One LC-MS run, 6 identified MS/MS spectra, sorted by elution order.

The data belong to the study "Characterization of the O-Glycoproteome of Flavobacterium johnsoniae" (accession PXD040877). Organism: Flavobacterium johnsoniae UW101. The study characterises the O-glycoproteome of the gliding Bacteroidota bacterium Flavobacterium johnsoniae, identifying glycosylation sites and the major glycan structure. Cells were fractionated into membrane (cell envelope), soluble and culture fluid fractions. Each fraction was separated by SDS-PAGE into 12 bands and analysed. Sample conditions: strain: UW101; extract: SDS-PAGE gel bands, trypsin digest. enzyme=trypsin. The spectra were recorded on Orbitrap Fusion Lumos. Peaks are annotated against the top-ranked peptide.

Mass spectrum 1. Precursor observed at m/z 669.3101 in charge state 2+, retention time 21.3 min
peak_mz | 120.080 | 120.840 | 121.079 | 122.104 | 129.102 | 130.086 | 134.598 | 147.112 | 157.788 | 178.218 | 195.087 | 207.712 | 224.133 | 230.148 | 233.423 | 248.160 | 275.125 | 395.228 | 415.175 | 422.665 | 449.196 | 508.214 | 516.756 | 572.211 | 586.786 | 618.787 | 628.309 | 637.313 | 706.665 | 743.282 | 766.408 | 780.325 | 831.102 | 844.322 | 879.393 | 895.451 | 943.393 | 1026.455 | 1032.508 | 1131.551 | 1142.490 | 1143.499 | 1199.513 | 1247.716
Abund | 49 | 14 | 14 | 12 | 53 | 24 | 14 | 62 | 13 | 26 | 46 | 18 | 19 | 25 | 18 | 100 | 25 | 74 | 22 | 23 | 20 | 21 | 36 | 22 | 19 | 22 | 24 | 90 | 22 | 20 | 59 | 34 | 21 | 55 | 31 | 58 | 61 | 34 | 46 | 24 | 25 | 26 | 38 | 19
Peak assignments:
147.11 → y1 +K
248.16 → y2 +T
395.23 → y3 +F
766.41 → y7
895.45 → y8 +E
1032.51 → y9 +H
516.76 → y9++
618.79 → y11++ +GM[+15.9949]
572.21 → b5
844.32 → b8 +SNA
422.67 → b8++
943.39 → b9 +V
129.10 → y1-H2O
130.09 → y1-NH3
230.15 → y2-H2O
586.79 → y11-CH4SO++
508.21 → b5-CH4SO
780.33 → b8-CH4SO
879.39 → b9-CH4SO
1026.46 → b10-CH4SO
637.31 → p-CH4SO++
120.08 → Imm-F
Proposed peptide: TGM[+15.9949]HESNAVFTK
Est. probability: 99%
PTMs: oxidation on M3
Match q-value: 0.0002
Species: Flavobacterium johnsoniae

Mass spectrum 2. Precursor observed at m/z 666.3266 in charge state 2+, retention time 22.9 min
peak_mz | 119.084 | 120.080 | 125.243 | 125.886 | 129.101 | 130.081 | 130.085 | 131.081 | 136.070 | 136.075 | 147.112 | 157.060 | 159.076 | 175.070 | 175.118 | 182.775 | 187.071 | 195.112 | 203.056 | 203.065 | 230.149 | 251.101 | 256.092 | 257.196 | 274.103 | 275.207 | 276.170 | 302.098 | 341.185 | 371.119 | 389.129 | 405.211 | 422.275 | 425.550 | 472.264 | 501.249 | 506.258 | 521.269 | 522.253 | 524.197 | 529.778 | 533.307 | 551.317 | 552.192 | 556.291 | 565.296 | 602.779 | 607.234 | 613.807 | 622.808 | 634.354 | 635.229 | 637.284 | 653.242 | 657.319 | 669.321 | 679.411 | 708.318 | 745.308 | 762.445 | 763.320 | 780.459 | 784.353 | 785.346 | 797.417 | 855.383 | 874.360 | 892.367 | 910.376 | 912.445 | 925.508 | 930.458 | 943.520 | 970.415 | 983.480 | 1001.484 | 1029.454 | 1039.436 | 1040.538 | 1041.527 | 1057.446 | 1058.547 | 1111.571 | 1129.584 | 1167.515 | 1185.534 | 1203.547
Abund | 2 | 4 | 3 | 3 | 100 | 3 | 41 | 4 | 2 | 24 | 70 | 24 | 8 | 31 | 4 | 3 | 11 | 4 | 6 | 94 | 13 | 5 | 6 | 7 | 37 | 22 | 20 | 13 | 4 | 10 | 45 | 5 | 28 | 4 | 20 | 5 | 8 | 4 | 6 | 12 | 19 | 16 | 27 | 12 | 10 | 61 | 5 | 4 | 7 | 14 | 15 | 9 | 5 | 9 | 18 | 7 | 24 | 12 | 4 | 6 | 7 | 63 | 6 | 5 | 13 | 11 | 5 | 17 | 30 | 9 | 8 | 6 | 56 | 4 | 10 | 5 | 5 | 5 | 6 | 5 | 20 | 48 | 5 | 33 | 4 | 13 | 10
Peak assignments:
147.11 → y1 +K
275.21 → y2 +K
422.28 → y3 +F
551.32 → y4 +E
679.41 → y5 +K
780.46 → y6 +T
943.52 → y7 +Y
472.26 → y7++
1058.55 → y8 +D
529.78 → y8++
1129.58 → y9 +A
565.30 → y9++
622.81 → y10++ +D
203.07 → b2 +SD
274.10 → b3 +A
389.13 → b4 +D
552.19 → b5 +Y
653.24 → b6 +T
910.38 → b8 +KE
1057.45 → b9 +F
1185.53 → b10 +K
129.10 → y1-H2O
130.09 → y1-NH3
257.20 → y2-H2O
533.31 → y4-H2O
762.45 → y6-H2O
925.51 → y7-H2O
1040.54 → y8-H2O
1041.53 → y8-NH3
521.27 → y8-NH3++
1111.57 → y9-H2O
556.29 → y9-H2O++
613.81 → y10-H2O++
256.09 → b3-H2O
371.12 → b4-H2O
635.23 → b6-H2O
763.32 → b7-H2O
892.37 → b8-H2O
1039.44 → b9-H2O
175.07 → a2
524.20 → a5
1029.45 → a9
657.32 → p-H2O++
159.08 → int DA-CO
187.07 → int DA
230.15 → int TK
276.17 → int FK
302.10 → int DAD
405.21 → int KEF
506.26 → int TKEF
522.25 → int YTKE
120.08 → Imm-F
136.08 → Imm-Y
Proposed peptide: SDADYTKEFKK
Est. probability: 99%
PTMs: none
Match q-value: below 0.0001
Species: Flavobacterium johnsoniae

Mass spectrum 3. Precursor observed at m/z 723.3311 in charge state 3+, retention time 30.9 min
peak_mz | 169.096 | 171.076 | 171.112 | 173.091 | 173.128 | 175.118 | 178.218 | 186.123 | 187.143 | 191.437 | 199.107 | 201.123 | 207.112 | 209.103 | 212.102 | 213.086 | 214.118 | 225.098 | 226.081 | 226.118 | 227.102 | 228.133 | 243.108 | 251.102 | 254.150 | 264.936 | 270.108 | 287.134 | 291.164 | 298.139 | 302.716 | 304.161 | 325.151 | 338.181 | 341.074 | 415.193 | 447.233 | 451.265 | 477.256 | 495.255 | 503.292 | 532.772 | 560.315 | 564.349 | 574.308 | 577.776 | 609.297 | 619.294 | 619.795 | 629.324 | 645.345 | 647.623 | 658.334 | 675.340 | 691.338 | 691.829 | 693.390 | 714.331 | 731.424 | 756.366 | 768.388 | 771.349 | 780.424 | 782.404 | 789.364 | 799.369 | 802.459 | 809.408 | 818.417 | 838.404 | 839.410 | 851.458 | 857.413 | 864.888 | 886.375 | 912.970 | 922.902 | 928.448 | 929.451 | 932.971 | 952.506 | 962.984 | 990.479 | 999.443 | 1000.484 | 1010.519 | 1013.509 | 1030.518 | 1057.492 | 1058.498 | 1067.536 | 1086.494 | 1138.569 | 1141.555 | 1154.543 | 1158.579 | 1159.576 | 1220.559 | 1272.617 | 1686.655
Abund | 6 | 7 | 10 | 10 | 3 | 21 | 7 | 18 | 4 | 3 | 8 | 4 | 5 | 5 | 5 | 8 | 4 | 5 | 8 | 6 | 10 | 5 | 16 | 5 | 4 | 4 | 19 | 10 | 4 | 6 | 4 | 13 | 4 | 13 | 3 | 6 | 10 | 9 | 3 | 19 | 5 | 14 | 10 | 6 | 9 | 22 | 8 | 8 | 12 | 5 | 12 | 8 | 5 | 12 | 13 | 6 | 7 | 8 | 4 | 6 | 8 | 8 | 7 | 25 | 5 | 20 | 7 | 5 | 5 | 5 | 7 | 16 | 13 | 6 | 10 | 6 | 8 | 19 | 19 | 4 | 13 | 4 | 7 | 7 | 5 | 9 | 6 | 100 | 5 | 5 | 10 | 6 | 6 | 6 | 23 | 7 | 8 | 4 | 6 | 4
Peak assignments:
175.12 → y1 +R
574.31 → y4 +YVH
645.35 → y5 +A
782.40 → y6 +H
952.51 → y8 +GI
1067.54 → y9 +D
1138.57 → y10 +A
691.34 → y12++ +NE
799.37 → y14++ +SE
864.89 → y15++ +M
647.62 → y17+++ +PD
999.44 → y18++ +G
171.11 → b2 +AV
228.13 → b3 +G
Proposed peptide: AVGPDMSENEADGIHAYVHR
Est. probability: 99%
PTMs: none
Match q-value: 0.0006
Species: Flavobacterium johnsoniae

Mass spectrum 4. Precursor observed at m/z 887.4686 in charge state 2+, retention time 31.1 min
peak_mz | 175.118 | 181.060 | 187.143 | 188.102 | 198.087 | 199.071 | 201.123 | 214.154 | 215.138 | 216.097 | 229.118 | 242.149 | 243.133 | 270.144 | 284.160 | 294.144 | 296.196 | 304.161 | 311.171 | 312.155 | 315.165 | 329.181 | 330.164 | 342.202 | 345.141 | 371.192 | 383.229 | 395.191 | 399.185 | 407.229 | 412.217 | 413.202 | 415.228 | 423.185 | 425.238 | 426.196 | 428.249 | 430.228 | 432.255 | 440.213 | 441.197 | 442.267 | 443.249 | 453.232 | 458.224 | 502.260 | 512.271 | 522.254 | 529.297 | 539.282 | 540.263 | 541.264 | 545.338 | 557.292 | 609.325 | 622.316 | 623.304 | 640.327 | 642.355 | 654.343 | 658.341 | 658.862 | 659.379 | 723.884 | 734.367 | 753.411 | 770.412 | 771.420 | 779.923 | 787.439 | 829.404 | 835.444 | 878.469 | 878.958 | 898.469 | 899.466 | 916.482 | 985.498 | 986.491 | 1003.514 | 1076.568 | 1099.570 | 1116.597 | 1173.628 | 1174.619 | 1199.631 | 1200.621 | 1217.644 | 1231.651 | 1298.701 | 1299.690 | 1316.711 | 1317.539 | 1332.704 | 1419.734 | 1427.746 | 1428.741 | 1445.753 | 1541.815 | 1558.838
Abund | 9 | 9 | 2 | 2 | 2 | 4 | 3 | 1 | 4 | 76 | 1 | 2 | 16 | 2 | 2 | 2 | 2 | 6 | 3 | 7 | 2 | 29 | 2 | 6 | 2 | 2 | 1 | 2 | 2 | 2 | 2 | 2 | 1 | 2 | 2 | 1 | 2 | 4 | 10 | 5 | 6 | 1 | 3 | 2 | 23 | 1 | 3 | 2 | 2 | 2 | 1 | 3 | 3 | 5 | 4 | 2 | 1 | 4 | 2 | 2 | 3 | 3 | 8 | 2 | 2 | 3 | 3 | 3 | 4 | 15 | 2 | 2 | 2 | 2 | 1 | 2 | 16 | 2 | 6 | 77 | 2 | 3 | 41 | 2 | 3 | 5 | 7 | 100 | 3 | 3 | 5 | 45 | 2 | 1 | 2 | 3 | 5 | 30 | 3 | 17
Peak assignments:
175.12 → y1 +R
304.16 → y2 +E
432.26 → y3 +K
545.34 → y4 +I
659.38 → y5 +N
787.44 → y6 +Q
916.48 → y7 +E
1003.51 → y8 +S
502.26 → y8++
1116.60 → y9 +L
1217.64 → y10 +T
609.33 → y10++
1316.71 → y11 +V
658.86 → y11++
1445.75 → y12 +E
1558.84 → y13 +L
779.92 → y13++
216.10 → b2 +SQ
329.18 → b3 +L
458.22 → b4 +E
557.29 → b5 +V
658.34 → b6 +T
771.42 → b7 +L
415.23 → y3-NH3
642.36 → y5-NH3
770.41 → y6-NH3
898.47 → y7-H2O
985.50 → y8-H2O
986.49 → y8-NH3
1099.57 → y9-NH3
1199.63 → y10-H2O
1200.62 → y10-NH3
1298.70 → y11-H2O
1299.69 → y11-NH3
1427.75 → y12-H2O
1541.82 → y13-NH3
835.44 → y14-NH3++
198.09 → b2-H2O
199.07 → b2-NH3
311.17 → b3-H2O
312.16 → b3-NH3
440.21 → b4-H2O
441.20 → b4-NH3
539.28 → b5-H2O
540.26 → b5-NH3
640.33 → b6-H2O
753.41 → b7-H2O
188.10 → a2
430.23 → a4
529.30 → a5
878.47 → p-H2O++
878.96 → p-NH3++
187.14 → int TL-CO
201.12 → int VT
214.15 → int QL-CO
215.14 → int TL
229.12 → int EV
242.15 → int QL
243.13 → int LE
330.16 → int EVT
342.20 → int LEV
345.14 → int SEQ
371.19 → int QLE
443.25 → int LEVT
Proposed peptide: SQLEVTLSEQNIKER
Est. probability: 99%
PTMs: none
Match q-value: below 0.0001
Species: Flavobacterium johnsoniae
Further peaks fit a co-eluting peptide: IIQSTGVEVIHLGHDR (2+, m/z 887.48): b4 442.27, y6 734.37, y11 1231.65, y12 1332.70, y13 1419.73

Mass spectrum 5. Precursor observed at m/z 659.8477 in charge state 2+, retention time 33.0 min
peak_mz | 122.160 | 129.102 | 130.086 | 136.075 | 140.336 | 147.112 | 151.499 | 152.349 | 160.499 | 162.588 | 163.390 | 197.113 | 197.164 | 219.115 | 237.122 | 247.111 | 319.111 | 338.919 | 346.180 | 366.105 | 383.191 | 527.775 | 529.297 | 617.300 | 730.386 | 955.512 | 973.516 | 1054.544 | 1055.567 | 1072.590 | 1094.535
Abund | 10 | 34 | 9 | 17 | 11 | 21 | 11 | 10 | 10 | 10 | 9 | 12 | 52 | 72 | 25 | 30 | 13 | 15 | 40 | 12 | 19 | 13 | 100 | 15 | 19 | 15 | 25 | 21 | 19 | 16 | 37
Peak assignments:
147.11 → y1 +K
529.30 → y5
973.52 → y9
1072.59 → y10 +V
247.11 → b2 +M[+15.9949]V
346.18 → b3 +V
129.10 → y1-H2O
130.09 → y1-NH3
955.51 → y9-H2O
1055.57 → y10-NH3
219.12 → a2
383.19 → int PGVE
Proposed peptide: M[+15.9949]VVETTIPGVEK
Est. probability: 90%
PTMs: oxidation on M1
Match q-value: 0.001
Species: Flavobacterium johnsoniae

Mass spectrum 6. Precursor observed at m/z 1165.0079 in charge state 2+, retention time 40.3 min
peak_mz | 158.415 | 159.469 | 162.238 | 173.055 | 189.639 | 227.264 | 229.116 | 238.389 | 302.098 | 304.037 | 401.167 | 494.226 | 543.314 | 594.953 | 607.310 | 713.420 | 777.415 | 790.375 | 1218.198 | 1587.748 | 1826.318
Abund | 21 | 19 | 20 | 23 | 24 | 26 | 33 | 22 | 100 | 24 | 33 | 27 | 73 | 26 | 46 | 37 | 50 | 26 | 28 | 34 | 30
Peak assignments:
494.23 → y4
607.31 → y5 +I
777.42 → y7 +AV
173.06 → b2 +DG
302.10 → b3 +E
401.17 → b4 +V
543.31 → y5-CH4SO
713.42 → y7-CH4SO
1587.75 → y17-CH4SO
Proposed peptide: DGEVYNGADDDGSGTVAVIEM[+15.9949]AK
Est. probability: 90%
PTMs: oxidation on M21
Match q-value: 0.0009
Species: Flavobacterium johnsoniae